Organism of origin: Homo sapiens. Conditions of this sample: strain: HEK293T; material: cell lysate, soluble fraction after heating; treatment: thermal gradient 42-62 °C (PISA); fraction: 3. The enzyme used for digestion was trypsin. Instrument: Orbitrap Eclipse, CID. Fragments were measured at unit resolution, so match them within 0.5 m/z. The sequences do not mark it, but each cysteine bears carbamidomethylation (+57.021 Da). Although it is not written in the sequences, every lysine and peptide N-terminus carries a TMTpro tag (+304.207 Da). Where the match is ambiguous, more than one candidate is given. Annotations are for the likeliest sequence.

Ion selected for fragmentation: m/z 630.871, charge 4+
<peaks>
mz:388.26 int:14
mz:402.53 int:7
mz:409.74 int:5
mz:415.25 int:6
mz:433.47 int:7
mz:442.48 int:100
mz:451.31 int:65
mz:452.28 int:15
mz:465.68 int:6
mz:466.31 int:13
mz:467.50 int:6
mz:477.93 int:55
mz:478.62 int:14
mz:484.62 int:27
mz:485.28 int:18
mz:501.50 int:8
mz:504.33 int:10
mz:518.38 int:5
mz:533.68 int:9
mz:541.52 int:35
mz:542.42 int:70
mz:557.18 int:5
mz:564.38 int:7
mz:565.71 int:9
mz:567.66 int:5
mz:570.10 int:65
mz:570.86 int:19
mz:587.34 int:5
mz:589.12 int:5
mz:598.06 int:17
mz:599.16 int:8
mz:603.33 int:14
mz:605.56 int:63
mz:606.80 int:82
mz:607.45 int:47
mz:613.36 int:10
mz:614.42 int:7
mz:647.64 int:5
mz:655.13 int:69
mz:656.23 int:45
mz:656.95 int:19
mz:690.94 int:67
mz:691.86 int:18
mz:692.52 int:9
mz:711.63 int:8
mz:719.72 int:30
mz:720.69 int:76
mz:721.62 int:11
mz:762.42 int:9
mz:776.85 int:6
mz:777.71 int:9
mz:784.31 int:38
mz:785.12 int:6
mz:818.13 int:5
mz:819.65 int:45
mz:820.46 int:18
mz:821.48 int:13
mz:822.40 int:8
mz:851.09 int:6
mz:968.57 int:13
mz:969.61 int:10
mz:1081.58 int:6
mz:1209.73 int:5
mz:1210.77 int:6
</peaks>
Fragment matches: 451.31 -> y1, 442.48 -> y2(2+), 477.93 -> y3(2+), 542.42 -> y4(2+), 606.80 -> y5(2+), 720.69 -> y8(2+), 776.85 -> y9(2+), 504.33 -> b2, 603.33 -> b3, 968.57 -> b6, 1081.58 -> b7, 541.52 -> b7(2+), 570.10 -> b8(2+), 1209.73 -> b9, 605.56 -> b9(2+), 655.13 -> b10(2+), 719.72 -> b11(2+), 784.31 -> b12(2+), 819.65 -> b13(2+), 452.28 -> y1 isotope, 969.61 -> b6 isotope
Peptide matches:
- QAVSMFLGAVEEAKK, probability 0.99
Modifications: only the fixed ones | Molecular formula: C95[13C]21H193N21[15N]6O31S | Backbone bonds with an ion: 11 of 14 | From protein: Alpha-aminoadipic semialdehyde dehydrogenase (ALDH7A1, P49419) | Protein positions: 376-390 | Protein's organism: Homo sapiens | Observed mass: 2519.455 Da | Residues whose order the peaks leave open: Q1-A2, S4-F6